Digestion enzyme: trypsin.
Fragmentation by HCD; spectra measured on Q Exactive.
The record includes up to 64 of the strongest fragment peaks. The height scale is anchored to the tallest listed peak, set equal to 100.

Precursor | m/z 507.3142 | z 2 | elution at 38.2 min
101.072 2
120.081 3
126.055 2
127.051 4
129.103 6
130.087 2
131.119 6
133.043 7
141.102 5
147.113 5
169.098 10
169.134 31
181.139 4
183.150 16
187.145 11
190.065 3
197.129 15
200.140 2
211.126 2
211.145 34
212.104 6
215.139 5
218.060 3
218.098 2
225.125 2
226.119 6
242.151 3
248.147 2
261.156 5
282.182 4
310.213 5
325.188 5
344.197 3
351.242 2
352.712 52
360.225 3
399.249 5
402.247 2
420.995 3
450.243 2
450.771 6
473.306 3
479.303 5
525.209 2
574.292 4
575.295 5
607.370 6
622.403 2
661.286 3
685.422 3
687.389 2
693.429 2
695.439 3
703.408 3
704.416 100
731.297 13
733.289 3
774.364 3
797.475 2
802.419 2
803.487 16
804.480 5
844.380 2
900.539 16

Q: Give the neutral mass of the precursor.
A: It is 1012.614 Da, since (m/z − 1.00728) × 2 gives that value.

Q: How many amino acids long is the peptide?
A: It contains 9 residues.

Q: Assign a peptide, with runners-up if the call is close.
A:
- IPVPQQVAR(+6.02) | 99%

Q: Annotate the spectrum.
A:
| m/z | ion |
|---|---|
| 101.072 | Q immonium |
| 169.134 | internal PV-CO |
| 181.139 | y1 |
| 183.150 | a2 |
| 197.129 | internal PV |
| 211.145 | b2 |
| 226.119 | internal PQ |
| 310.213 | b3 |
| 325.188 | internal VPQ |
| 344.197 | y6-NH3²⁺ |
| 351.242 | y3 |
| 352.712 | y6²⁺ |
| 402.247 | y7²⁺ |
| 450.771 | y8²⁺ |
| 479.303 | y4 |
| 607.370 | y5 |
| 687.389 | y6-NH3 |
| 704.416 | y6 |
| 803.487 | y7 |
| 900.539 | y8 |